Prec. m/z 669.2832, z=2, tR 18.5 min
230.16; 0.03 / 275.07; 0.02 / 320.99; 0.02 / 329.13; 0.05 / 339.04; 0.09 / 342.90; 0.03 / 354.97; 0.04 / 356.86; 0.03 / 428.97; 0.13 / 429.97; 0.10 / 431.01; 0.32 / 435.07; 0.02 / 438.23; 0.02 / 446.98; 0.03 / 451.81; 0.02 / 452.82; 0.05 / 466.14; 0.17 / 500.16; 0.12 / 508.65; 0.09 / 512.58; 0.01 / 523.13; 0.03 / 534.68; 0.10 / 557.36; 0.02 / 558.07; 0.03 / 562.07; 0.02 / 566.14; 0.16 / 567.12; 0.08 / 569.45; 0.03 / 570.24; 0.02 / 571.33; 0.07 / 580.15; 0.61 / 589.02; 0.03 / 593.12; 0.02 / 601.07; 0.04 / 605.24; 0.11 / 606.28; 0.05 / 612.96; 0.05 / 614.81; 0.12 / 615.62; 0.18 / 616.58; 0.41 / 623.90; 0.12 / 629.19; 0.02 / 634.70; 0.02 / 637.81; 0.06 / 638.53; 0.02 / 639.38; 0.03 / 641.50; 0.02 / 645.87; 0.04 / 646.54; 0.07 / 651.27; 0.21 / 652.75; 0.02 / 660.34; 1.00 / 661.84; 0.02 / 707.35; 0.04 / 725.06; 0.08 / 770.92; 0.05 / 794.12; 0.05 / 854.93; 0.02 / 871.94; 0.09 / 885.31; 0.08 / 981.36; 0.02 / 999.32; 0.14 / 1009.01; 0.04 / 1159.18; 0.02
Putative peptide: (tmt)-VHTGTC(cam)NC(cam)C(cam)
Probability: 99%
Modifications: a TMT 6/10/11-plex tag on the N-terminus, carbamidomethylation on C6, carbamidomethylation on C8 and carbamidomethylation on C9
Chemical formula: C48[13C]4H85N16[15N]O18S3
Error: -0.5 ppm
Explained intensity: 47%
Backbone bonds with an ion: 7 of 8
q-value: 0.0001
Protein match: Alpha-2,8-sialyltransferase 8E (St8sia5, P70126)
Residues: 404-412
Species: Mus musculus
Observed mass: 1336.552 Da
Residues the ladder does not order: G4-T5
Interpreted peaks:
320.99 → y(2)-H2O+
329.13 → b(1)+
339.04 → y(2)+
435.07 → y(3)-H2O+
438.23 → a(2)+
452.82 → y(3)+
466.14 → b(2)+
500.16 → b(7)++
580.15 → b(8)++
612.96 → y(4)+
660.34 → precursor-H2O++
707.35 → b(5)-H2O+
725.06 → b(5)+
770.92 → y(6)+
871.94 → y(7)+
885.31 → b(6)+
981.36 → b(7)-H2O+
999.32 → b(7)+
1009.01 → y(8)+

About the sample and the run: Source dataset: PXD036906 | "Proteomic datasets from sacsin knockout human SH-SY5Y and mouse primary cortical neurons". Organism(s): Mus musculus. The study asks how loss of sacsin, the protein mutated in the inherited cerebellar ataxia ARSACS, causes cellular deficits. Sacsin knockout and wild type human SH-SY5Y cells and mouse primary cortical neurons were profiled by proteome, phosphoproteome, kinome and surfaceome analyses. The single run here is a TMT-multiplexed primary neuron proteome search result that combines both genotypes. Enzyme used for proteolysis: trypsin. The technique used to fragment the peptides was CID. Fragments were measured at unit resolution, so match them within 0.5 m/z.